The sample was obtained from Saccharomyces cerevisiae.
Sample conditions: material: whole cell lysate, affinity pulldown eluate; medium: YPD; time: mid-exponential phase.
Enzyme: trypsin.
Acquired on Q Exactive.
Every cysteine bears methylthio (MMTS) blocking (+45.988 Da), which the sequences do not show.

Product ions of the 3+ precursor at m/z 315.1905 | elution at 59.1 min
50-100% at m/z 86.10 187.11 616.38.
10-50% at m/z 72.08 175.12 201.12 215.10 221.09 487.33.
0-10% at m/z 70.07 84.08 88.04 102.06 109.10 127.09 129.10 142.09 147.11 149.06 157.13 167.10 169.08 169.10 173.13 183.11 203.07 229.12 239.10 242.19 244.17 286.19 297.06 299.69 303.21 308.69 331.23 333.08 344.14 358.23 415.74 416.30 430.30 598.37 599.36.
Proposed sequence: LDVEALKR (99%)
Chemical formula: C41H74N12O13
Theoretical neutral mass: 942.5498 Da
Mass error: -0.2 ppm
Backbone bonds with an ion: 7 of 7
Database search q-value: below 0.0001
Protein: Cell division control protein 10 (CDC10, P25342)
Location: 160-167
Observed mass: 942.550 Da
Residues the ladder does not order: none
Explained peaks: 72.08 imm V, 84.08 imm K-NH3, 86.10 imm L/I, 88.04 imm D, 102.06 imm E, 175.12 y1, 187.11 internal-DV-CO, 201.12 a2, 215.10 internal-DV, 229.12 b2, 242.19 internal-LK, 244.17 y4 2+, 286.19 y2-NH3, 299.69 y5-H2O 2+, 303.21 y2, 308.69 y5 2+, 344.14 internal-DVE, 358.23 y6 2+, 415.74 y7 2+, 416.30 y3, 487.33 y4, 598.37 y5-H2O, 616.38 y5